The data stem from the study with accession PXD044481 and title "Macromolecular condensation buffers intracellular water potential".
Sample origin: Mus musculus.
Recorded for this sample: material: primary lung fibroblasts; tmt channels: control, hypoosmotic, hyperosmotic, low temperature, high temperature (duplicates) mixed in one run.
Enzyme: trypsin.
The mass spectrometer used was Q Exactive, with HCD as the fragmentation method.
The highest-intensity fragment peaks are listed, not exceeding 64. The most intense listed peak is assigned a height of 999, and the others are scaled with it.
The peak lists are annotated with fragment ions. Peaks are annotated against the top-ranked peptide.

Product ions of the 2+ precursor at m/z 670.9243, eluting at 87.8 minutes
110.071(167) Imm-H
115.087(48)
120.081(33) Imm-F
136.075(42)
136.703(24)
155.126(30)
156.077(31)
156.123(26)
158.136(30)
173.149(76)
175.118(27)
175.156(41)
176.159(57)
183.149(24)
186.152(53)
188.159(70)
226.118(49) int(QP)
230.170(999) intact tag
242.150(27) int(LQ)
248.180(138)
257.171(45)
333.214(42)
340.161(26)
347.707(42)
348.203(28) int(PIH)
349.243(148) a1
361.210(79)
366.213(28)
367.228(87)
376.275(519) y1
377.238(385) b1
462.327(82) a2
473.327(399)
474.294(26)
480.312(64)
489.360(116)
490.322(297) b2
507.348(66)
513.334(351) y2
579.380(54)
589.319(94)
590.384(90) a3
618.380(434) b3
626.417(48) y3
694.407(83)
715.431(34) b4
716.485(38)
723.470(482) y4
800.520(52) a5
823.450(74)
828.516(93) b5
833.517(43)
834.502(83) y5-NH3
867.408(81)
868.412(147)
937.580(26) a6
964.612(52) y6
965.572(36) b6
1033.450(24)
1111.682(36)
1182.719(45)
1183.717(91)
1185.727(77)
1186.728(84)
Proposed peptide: [TMT6plex]-FLQPIHK[TMT6plex] (99%)
Modified residues: a TMT 6/10/11-plex tag on the N-terminus and a TMT 6/10/11-plex tag on K7
Chemical formula: C59[13C]8H107N13[15N]2O13
Theoretical neutral mass: 1339.8382 Da
Explained intensity: 63%
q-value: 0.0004
Source protein: Protein transport protein Sec23B (Sec23b, Q9D662)
Location: 231-237
Order not fixed by the main ion series: none